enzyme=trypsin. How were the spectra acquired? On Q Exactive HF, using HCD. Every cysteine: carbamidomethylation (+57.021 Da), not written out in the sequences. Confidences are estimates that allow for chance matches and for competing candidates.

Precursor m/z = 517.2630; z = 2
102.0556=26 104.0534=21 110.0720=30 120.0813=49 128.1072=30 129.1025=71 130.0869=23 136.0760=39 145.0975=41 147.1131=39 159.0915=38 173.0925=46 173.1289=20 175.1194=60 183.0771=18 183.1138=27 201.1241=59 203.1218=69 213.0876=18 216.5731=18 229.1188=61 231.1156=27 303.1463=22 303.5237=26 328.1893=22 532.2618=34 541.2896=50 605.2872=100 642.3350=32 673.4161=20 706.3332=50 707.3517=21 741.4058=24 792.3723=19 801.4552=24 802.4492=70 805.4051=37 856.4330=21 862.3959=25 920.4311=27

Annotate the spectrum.
175.12 y1; 605.29 y4; 303.15 y4++; 706.33 y5; 805.41 y6; 920.43 y7; 229.12 b2; 328.19 b3; 541.29 y4-CH4SO; 642.34 y5-CH4SO; 741.41 y6-CH4SO; 856.43 y7-CH4SO; 201.12 a2; 104.05 Imm-M; 159.09 Imm-W

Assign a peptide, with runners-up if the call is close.
LDVTPM[+15.9949]WR 98%

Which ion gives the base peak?
For m/z 605.2872, the assignment is y4: the last 4 residues (PMWR), charge 1+.

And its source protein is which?
Cytochrome b6 (KB449_11085, A0ABT6TG17, Cohnella hashimotonis), residues 13 to 20.

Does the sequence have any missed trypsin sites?
None.

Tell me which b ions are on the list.
b2 and b3.